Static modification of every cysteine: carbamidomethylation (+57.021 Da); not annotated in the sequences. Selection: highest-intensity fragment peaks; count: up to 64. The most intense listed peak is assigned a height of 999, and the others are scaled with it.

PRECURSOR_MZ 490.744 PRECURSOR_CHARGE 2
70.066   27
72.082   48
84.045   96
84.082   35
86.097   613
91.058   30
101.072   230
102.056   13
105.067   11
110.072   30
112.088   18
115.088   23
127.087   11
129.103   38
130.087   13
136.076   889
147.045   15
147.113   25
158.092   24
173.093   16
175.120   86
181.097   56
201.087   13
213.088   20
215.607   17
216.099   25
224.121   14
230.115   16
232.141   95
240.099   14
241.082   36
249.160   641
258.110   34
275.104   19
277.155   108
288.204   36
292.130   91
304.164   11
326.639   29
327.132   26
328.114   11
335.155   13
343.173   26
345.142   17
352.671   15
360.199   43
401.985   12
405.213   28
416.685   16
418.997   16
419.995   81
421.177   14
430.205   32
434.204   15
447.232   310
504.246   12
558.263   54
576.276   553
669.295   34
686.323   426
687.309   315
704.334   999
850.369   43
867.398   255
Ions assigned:
* 175.120 = y1 +R
* 232.141 = y2 +G
* 360.199 = y3 +Q
* 447.232 = y4 +S
* 224.121 = y4++
* 576.276 = y5 +E
* 704.334 = y6 +Q
* 352.671 = y6++
* 867.398 = y7 +Y
* 434.204 = y7++
* 277.155 = b2 +LY
* 405.213 = b3 +Q
* 158.092 = y1-NH3
* 343.173 = y3-NH3
* 430.205 = y4-NH3
* 215.607 = y4-NH3++
* 558.263 = y5-H2O
* 686.323 = y6-H2O
* 687.309 = y6-NH3
* 850.369 = y7-NH3
* 249.160 = a2
* 216.099 = int SQ
* 230.115 = int QE-CO
* 240.099 = int QE-H2O
* 258.110 = int QE
* 292.130 = int YQ
* 327.132 = int QES-H2O
* 345.142 = int QES
* 84.045 = immonium E-H2O
* 86.097 = immonium L/I
* 101.072 = immonium Q
* 102.056 = immonium E
* 112.088 = immonium R-NH3
* 136.076 = immonium Y
Candidates, best first:
1) LYQESQGR (confident, 99%)
PTMs: none | Elemental formula: C41H65N13O15 | Calculated mass: 979.4723 Da | Cleavages seen: 7 of 7 | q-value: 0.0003 | Source protein: Tol-Pal system protein TolQ (tolQ, A0A156PWC0) | Neutral mass: 979.473 Da | Order taken from the database: none

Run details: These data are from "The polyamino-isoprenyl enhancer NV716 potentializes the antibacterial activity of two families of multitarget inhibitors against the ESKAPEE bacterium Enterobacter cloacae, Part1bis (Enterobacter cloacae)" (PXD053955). Sample origin: Enterobacter cloacae. The sample: strain: ATCC 23355; material: cell lysate; extract: streptavidin enrichment of click-labelled proteins. The proteins had been digested by trypsin. Note that the instrument was Q Exactive Plus. The software merged each recognised isotope cluster into one peak at charge 1.